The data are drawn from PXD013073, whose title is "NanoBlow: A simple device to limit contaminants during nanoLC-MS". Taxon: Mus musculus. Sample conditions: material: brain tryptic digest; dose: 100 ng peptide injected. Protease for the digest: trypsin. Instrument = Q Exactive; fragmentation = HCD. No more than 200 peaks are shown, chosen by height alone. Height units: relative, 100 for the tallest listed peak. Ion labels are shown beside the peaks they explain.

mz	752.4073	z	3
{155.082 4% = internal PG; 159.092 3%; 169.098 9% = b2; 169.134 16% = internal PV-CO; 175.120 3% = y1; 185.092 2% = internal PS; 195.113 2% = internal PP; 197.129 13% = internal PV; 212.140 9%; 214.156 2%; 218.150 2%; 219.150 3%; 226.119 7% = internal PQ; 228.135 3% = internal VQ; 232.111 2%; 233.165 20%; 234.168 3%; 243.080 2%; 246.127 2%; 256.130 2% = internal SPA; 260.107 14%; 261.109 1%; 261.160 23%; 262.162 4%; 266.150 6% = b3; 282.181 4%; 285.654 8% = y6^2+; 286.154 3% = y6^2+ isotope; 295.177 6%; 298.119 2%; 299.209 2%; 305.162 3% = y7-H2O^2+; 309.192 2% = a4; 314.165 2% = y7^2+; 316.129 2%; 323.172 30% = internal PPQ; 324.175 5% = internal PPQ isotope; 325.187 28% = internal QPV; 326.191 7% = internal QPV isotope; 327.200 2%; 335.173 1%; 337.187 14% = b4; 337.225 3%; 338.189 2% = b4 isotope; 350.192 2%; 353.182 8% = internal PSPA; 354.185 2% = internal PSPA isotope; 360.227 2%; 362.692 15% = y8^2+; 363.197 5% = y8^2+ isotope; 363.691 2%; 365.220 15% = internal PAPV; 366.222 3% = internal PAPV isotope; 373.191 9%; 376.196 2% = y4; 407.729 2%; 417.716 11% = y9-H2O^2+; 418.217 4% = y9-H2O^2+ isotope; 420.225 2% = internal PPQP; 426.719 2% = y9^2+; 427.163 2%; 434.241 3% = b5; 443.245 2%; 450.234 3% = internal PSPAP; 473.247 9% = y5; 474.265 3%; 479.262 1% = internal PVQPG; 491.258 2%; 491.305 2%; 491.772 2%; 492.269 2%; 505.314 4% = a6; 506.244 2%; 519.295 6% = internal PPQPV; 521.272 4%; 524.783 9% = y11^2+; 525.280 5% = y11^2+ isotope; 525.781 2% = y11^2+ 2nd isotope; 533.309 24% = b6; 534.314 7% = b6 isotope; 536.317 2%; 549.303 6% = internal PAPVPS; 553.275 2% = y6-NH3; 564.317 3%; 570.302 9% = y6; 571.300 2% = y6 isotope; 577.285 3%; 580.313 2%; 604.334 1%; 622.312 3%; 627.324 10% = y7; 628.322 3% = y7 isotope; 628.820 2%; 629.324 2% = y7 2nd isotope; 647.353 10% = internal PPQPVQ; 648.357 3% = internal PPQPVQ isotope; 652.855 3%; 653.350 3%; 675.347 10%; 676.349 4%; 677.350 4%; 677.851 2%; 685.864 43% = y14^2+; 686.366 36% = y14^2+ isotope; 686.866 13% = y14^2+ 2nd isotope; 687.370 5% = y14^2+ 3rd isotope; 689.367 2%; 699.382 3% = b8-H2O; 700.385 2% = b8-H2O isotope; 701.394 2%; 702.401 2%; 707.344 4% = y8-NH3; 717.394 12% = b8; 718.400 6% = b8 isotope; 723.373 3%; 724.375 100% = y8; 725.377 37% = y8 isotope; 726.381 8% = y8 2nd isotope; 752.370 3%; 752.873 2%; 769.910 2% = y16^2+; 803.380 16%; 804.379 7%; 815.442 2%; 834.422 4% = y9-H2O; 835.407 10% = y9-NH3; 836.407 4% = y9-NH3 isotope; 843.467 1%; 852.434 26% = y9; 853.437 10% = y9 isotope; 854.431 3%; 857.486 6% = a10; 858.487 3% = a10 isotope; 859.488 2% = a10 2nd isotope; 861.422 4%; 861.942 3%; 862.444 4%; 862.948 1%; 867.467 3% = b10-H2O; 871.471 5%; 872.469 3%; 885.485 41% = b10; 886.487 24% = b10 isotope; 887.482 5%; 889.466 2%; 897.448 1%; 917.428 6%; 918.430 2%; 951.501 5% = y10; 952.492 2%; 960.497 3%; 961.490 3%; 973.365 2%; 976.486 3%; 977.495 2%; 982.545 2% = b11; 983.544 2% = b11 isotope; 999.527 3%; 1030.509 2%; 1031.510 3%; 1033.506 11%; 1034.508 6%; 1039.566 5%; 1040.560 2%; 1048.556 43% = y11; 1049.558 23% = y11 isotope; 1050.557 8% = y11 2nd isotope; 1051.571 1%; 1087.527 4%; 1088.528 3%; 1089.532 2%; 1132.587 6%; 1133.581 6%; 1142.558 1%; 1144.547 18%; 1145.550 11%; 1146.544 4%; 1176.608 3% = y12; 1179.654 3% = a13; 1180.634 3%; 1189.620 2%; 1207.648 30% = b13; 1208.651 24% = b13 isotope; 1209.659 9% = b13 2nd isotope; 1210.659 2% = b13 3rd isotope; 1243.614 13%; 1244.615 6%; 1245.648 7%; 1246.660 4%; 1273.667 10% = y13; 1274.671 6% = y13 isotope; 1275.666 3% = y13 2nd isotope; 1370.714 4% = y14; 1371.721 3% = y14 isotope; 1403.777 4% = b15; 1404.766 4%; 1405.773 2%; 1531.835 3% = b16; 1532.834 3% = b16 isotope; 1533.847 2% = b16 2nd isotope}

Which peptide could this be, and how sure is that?
PAPAPVPSPAPPQPVQPGPPGGSR [0.99]

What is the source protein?
Rabphilin-3A (Rph3a, P47708), residues 277 to 300.

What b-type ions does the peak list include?
b2, b3, b4, b5, b6, b8, b10, b11, b13, b15 and b16.

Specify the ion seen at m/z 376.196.
m/z 376.196 is due to y4, that is, the last 4 residues (GGSR), charge 1+.